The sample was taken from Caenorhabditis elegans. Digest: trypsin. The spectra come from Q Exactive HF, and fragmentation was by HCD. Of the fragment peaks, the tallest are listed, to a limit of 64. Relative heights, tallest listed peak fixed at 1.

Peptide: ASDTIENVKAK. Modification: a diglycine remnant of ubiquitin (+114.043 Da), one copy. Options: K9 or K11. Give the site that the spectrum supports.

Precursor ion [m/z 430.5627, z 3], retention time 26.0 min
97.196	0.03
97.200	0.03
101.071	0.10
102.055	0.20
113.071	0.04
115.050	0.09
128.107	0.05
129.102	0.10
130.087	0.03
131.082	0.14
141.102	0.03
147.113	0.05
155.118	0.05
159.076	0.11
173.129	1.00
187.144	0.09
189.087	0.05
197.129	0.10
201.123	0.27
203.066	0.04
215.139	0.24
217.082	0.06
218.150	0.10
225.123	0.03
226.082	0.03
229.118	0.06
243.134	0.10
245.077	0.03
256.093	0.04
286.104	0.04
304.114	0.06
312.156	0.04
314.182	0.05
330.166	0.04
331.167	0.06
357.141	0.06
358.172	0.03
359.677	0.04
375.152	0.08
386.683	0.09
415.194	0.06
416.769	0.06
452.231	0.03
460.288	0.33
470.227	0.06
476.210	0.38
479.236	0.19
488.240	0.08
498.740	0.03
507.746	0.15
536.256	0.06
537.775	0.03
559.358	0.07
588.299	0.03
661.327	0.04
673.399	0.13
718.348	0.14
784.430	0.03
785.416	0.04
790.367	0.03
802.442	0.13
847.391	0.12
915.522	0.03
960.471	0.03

The modified residue is K9: ASDTIENVK(+114.04)AK. There is a fit between y1+ at 147.113 and y2+ at 218.150 and K9, and none between y1+ at 147.113 and y2+ at 218.150 and K11.

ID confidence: 0.99
Peak annotations: 102.055 = imm(E) | 129.102 = y1-H2O+ | 130.087 = y1-NH3+ | 131.082 = a2+ | 147.113 = y1+ | 159.076 = b2+ | 201.123 = y2-NH3+ | 218.150 = y2+ | 256.093 = b3-H2O+ | 286.104 = int SDT-H2O | 304.114 = int SDT | 312.156 = int DTI-H2O | 330.166 = int DTI | 357.141 = b4-H2O+ | 375.152 = b4+ | 460.288 = y3+ | 470.227 = b5-H2O+ | 488.240 = b5+ | 559.358 = y4+ | 673.399 = y5+ | 784.430 = y6-H2O+ | 785.416 = y6-NH3+ | 802.442 = y6+ | 915.522 = y7+